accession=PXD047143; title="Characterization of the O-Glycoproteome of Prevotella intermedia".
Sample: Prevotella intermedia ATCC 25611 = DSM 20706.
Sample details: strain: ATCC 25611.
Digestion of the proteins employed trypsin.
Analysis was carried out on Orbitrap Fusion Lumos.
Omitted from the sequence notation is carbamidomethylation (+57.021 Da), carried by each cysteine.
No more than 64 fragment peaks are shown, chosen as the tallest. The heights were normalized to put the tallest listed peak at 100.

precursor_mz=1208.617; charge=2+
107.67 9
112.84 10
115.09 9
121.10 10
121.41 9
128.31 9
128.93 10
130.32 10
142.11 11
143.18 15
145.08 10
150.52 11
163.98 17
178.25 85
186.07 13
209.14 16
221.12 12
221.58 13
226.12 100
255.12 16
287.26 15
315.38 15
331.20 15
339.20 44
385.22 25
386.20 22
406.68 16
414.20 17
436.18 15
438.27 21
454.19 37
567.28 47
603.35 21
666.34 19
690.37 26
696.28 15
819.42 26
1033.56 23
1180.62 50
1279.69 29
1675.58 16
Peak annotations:
339.20: internal-PQL
385.22: y3-H2O
386.20: y3-NH3
436.18: b4-H2O
438.27: internal-PQLV
454.19: b4
567.28: b5
603.35: y5
666.34: b6
690.37: y6
819.42: y7
1033.56: y9
1180.62: y10
1279.69: y11
Possible peptides: {"(ac)-ADPQLVEDNLVFTLESTVQQK": "40%", "something else": "60%"}
Measured neutral mass: 2415.219 Da